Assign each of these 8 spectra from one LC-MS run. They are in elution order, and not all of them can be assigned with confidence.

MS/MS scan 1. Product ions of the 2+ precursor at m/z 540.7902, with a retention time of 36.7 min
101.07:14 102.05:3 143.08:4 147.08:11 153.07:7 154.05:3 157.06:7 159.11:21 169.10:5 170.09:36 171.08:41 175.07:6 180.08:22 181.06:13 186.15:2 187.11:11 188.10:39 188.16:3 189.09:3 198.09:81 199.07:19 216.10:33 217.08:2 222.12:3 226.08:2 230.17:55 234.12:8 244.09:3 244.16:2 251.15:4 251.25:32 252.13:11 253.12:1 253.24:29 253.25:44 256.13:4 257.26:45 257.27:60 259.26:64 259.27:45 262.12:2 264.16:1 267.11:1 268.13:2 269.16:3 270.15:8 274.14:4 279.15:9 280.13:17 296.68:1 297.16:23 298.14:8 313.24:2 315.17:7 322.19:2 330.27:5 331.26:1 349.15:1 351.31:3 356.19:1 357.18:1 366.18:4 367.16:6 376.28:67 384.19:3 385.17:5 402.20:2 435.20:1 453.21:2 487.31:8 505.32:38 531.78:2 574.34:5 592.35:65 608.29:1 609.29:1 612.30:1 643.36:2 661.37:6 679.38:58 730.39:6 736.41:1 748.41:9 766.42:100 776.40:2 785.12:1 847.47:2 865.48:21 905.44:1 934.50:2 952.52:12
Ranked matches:
- QSVSSSEK(tmt) (prob. 99%)
Bond coverage: 7 of 7
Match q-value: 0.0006
Organism: Mytilus galloprovincialis
Labelled peaks: 101.07 is a1, 102.05 is E immonium, 147.08 is internal-SS-28, 157.06 is internal-SS-18, 159.11 is internal-SV-28, 169.10 is internal-SV-18, 175.07 is internal-SS, 187.11 is internal-SV, 188.10 is a2, 189.09 is internal-SE-28, 198.09 is b2-18, 199.07 is b2-17, 216.10 is b2, 217.08 is internal-SE, 230.17 is intact tag, 256.13 is internal-SVS-18, 274.14 is internal-SVS, 297.16 is b3-18, 298.14 is b3-17, 315.17 is b3, 376.28 is y1, 384.19 is b4-18, 385.17 is b4-17, 402.20 is b4, 487.31 is y2-18, 505.32 is y2, 531.78 is precursor-18^2+, 574.34 is y3-18, 592.35 is y3, 661.37 is y4-18, 679.38 is y4, 748.41 is y5-18, 766.42 is y5, 847.47 is y6-18, 865.48 is y6, 934.50 is y7-18, 952.52 is y7

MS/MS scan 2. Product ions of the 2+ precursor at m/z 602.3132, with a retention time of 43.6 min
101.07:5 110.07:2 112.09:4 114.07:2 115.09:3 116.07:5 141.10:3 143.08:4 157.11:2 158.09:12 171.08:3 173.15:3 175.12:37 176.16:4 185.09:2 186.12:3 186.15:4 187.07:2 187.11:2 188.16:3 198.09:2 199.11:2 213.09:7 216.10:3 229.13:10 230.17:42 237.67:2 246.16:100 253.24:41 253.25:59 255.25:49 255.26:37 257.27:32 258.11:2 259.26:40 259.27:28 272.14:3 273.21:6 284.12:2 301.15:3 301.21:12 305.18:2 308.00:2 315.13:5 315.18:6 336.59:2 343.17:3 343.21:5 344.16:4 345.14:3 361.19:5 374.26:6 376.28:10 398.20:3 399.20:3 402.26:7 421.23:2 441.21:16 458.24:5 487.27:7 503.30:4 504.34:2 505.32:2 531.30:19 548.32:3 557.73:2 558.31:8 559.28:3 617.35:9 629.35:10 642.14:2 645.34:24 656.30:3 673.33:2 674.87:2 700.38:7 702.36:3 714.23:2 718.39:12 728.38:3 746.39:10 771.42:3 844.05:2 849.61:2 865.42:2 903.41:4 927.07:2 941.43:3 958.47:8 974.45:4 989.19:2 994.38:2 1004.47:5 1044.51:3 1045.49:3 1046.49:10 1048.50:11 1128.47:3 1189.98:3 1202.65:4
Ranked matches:
- (tmt)-ATENTPN(deam)AR (prob. 99%)
Bond coverage: 8 of 8
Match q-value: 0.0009
Organism: Mytilus galloprovincialis
Labelled peaks: 112.09 is R-17 immonium, 157.11 is y1-18, 158.09 is y1-17, 175.12 is y1, 229.13 is y2-17, 230.17 is intact tag, 246.16 is y2, 273.21 is a1, 284.12 is internal-PN(deam)A, 301.21 is b1, 343.17 is y3-18, 344.16 is y3-17, 345.14 is internal-TEN, 361.19 is y3, 374.26 is a2, 402.26 is b2, 441.21 is y4-17, 458.24 is y4, 503.30 is a3, 531.30 is b3, 559.28 is y5, 617.35 is a4, 645.34 is b4, 656.30 is y6-17, 673.33 is y6, 718.39 is a5, 728.38 is b5-18, 746.39 is b5, 903.41 is y8, 958.47 is b7

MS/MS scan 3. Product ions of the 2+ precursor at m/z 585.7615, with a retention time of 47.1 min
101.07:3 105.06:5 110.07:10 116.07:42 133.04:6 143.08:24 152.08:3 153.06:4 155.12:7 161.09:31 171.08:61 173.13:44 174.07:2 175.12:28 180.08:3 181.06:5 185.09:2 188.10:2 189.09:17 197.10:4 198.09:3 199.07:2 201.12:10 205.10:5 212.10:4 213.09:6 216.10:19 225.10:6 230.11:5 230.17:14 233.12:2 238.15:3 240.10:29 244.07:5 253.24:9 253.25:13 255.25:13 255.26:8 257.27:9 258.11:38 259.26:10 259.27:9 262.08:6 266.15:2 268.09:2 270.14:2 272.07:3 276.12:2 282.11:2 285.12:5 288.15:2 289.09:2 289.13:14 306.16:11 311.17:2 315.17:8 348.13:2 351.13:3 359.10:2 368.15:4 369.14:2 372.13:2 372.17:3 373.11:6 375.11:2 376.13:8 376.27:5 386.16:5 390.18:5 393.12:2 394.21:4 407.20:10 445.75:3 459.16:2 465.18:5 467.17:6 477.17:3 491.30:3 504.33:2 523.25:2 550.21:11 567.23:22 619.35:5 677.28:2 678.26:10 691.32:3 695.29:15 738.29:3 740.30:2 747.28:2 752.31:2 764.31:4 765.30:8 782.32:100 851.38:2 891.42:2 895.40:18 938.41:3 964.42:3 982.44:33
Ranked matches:
- STSISQC(cam)TMR (prob. 99%)
Bond coverage: 8 of 9
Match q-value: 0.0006
Organism: Mytilus galloprovincialis
Labelled peaks: 101.07 is Q immonium, 133.04 is C(cam) immonium, 161.09 is a2, 171.08 is b2-18, 173.13 is internal-SI-28, 175.12 is y1, 188.10 is internal-SQ-28, 189.09 is b2, 198.09 is internal-SQ-18, 201.12 is internal-SI, 216.10 is internal-SQ, 244.07 is internal-C(cam)T-18, 258.11 is b3-18, 262.08 is internal-C(cam)T, 270.14 is internal-SIS-18, 276.12 is b3, 288.15 is internal-SIS, 289.09 is internal-QC(cam), 289.13 is y2-17, 306.16 is y2, 375.11 is internal-C(cam)TM-18, 376.13 is internal-SQC(cam), 390.18 is y3-17, 393.12 is internal-C(cam)TM, 407.20 is y3, 477.17 is internal-SQC(cam)T, 550.21 is y4-17, 567.23 is y4, 677.28 is y5-18, 678.26 is y5-17, 695.29 is y5, 765.30 is y6-17, 782.32 is y6, 895.40 is y7, 964.42 is y8-18, 982.44 is y8

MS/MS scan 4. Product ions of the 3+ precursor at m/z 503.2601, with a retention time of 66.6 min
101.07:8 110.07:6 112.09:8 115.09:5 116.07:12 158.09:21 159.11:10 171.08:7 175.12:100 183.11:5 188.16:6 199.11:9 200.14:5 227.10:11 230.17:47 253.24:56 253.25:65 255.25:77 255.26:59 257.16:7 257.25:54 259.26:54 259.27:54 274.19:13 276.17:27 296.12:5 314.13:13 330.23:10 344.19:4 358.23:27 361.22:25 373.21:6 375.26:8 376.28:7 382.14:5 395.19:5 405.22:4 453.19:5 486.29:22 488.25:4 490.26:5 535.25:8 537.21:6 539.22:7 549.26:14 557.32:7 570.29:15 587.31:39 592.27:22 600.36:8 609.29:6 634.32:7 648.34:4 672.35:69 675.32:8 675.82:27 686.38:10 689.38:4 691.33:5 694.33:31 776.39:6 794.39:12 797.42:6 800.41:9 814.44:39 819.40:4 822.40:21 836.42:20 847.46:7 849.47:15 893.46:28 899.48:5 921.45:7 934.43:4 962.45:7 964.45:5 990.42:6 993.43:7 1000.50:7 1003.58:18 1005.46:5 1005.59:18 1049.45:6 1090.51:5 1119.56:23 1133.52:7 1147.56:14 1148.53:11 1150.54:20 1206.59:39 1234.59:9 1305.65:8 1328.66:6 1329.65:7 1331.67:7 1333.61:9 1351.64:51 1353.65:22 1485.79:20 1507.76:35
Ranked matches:
- (tmt)-QQADQVPESVR with a sodium ion in place of a proton (+21.982 Da); the site is not settled (prob. 90%)
Organism: Mytilus galloprovincialis
Labelled peaks: 101.07 is Q immonium, 112.09 is R-17 immonium, 158.09 is y1-17, 175.12 is y1, 230.17 is intact tag, 257.16 is y2-17, 274.19 is y2, 296.12 is internal-PES-18, 314.13 is internal-PES, 330.23 is a1, 344.19 is y3-17, 358.23 is b1, 361.22 is y3, 486.29 is b2, 490.26 is y4, 557.32 is b3, 570.29 is y5-17, 587.31 is y5, 686.38 is y6, 694.33 is b4, 797.42 is y7-17, 814.44 is y7, 822.40 is b5, 893.46 is a6, 921.45 is b6, 934.43 is y8-17, 1000.50 is b7-18, 1005.46 is y9-17, 1119.56 is a8, 1133.52 is y10-17, 1147.56 is b8, 1150.54 is y10, 1206.59 is a9, 1234.59 is b9, 1507.76 is precursor

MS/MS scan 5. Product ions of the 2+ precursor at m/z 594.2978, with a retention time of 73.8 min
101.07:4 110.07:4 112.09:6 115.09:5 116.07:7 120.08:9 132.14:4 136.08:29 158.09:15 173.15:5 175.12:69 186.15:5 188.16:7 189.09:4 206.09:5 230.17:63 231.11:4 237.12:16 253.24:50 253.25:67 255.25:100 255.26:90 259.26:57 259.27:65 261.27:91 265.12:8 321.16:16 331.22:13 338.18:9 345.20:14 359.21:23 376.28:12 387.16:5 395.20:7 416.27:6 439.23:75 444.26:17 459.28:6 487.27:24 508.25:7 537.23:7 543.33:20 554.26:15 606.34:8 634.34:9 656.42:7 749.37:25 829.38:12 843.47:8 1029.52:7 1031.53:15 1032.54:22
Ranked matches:
- (tmt)-EQFN(deam)TYR (prob. 99%)
Bond coverage: 6 of 6
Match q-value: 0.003
Organism: Mytilus galloprovincialis
Labelled peaks: 101.07 is Q immonium, 112.09 is R-17 immonium, 120.08 is F immonium, 136.08 is Y immonium, 158.09 is y1-17, 175.12 is y1, 230.17 is intact tag, 321.16 is y2-17, 331.22 is a1, 338.18 is y2, 359.21 is b1, 439.23 is y3, 459.28 is a2, 487.27 is b2, 537.23 is y4-17, 554.26 is y4, 606.34 is a3, 634.34 is b3, 749.37 is b4, 829.38 is y6

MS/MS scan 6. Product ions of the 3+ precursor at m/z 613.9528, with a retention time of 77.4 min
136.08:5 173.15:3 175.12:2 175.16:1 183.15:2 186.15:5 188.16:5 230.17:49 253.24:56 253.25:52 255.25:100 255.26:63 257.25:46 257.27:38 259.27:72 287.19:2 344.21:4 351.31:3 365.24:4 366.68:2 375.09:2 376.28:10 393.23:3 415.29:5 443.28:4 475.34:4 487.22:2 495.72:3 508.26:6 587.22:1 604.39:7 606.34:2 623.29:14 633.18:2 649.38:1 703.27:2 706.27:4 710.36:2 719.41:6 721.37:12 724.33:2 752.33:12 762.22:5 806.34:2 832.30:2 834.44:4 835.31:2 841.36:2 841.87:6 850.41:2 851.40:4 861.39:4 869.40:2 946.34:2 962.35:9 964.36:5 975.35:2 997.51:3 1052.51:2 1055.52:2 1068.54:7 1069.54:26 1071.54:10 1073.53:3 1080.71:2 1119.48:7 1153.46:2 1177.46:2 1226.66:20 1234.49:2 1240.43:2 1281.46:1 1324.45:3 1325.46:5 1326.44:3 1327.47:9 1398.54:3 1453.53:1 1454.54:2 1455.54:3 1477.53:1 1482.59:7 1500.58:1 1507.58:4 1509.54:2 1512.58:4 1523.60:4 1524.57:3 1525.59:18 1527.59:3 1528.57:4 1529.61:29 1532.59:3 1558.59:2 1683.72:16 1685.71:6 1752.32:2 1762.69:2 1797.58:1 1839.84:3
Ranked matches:
- (tmt)-GGVYDEEEC(cam)SSK(tmt), carrying a sodium ion in place of a proton (+21.982 Da) at an undetermined site (prob. 40%)
- other (prob. 60%)
Labelled peaks: 136.08 is Y immonium, 230.17 is intact tag, 287.19 is b1, 344.21 is b2, 376.28 is y1, 415.29 is a3, 443.28 is b3, 495.72 is y6^2+, 606.34 is b4, 710.36 is y4, 721.37 is b5, 850.41 is b6, 861.39 is y5, 1119.48 is y7, 1839.84 is precursor

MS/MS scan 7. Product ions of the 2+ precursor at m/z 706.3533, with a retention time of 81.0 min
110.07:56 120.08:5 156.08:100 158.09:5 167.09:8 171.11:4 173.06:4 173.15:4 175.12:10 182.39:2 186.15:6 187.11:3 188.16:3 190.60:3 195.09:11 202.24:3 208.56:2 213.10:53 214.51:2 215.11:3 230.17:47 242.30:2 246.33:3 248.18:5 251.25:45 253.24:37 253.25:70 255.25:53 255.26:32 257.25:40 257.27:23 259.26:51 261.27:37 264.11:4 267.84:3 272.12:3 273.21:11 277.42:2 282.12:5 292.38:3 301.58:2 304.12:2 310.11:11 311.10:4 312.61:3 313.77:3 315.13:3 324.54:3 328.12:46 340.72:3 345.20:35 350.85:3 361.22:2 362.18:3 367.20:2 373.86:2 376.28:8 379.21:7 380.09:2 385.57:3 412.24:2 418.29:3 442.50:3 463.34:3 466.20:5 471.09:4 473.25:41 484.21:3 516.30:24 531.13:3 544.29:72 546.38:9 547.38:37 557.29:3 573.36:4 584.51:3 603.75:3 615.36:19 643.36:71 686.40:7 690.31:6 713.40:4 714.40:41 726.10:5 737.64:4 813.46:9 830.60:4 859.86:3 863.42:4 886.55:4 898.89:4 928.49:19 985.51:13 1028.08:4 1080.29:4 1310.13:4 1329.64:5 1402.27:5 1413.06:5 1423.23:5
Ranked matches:
- (tmt)-DQAVAVN(deam)GVN(deam)GH (prob. 99%)
Bond coverage: 11 of 11
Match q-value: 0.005
Organism: Mytilus galloprovincialis
Labelled peaks: 110.07 is H immonium, 156.08 is y1, 171.11 is internal-AV, 173.06 is internal-N(deam)G, 195.09 is y2-18, 213.10 is y2, 230.17 is intact tag, 272.12 is internal-VN(deam)G, 310.11 is y3-18, 311.10 is y3-17, 328.12 is y3, 345.20 is b1, 473.25 is b2, 484.21 is y5, 516.30 is a3, 544.29 is b3, 615.36 is a4, 643.36 is b4, 686.40 is a5, 714.40 is b5, 813.46 is b6, 928.49 is b7, 985.51 is b8

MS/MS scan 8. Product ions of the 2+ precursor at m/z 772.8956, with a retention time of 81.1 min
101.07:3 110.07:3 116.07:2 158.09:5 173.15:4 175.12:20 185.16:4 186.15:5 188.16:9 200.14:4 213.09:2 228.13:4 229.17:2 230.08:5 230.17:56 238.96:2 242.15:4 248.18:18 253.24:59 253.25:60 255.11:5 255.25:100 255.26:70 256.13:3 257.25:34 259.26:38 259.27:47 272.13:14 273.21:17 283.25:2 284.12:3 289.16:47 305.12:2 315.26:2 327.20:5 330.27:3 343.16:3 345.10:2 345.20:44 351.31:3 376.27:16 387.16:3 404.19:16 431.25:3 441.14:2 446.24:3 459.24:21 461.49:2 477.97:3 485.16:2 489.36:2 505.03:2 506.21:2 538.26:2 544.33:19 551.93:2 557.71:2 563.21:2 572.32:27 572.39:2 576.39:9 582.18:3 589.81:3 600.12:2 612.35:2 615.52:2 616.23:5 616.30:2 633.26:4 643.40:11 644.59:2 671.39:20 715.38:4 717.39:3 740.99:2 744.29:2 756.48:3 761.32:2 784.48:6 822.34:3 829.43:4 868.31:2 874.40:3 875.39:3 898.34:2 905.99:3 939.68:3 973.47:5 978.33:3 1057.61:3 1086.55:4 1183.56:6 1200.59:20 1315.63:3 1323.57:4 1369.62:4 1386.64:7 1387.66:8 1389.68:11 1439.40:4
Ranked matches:
- (tmt)-N(deam)NIVIQNDN(deam)NR (prob. 99%)
Bond coverage: 9 of 10
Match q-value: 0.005
Labelled peaks: 101.07 is Q immonium, 158.09 is y1-17, 175.12 is y1, 230.17 is intact tag, 272.13 is y2-17, 289.16 is y2, 327.20 is internal-NIV, 345.10 is internal-NDN(deam), 345.20 is b1, 387.16 is y3-17, 404.19 is y3, 431.25 is a2, 459.24 is b2, 544.33 is a3, 572.32 is b3, 616.23 is y5-17, 633.26 is y5, 643.40 is a4, 671.39 is b4, 744.29 is y6-17, 756.48 is a5, 761.32 is y6, 784.48 is b5, 874.40 is y7, 973.47 is y8, 1086.55 is y9, 1183.56 is y10-17, 1200.59 is y10

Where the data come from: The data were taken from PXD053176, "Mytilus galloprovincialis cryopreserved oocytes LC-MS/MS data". Species: Mytilus galloprovincialis. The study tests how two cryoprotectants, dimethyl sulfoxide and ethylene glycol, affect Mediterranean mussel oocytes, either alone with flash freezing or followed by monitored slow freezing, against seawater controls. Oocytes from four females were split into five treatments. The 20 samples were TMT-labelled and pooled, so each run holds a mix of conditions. Sample details: material: oocytes; multiplexed conditions: seawater control, DMSO 1.5 M, ethylene glycol 1.5 M, each cryoprotectant with flash freezing or monitored slow freezing; fraction: 1. The sample was digested using trypsin. MS used: LTQ Orbitrap Elite.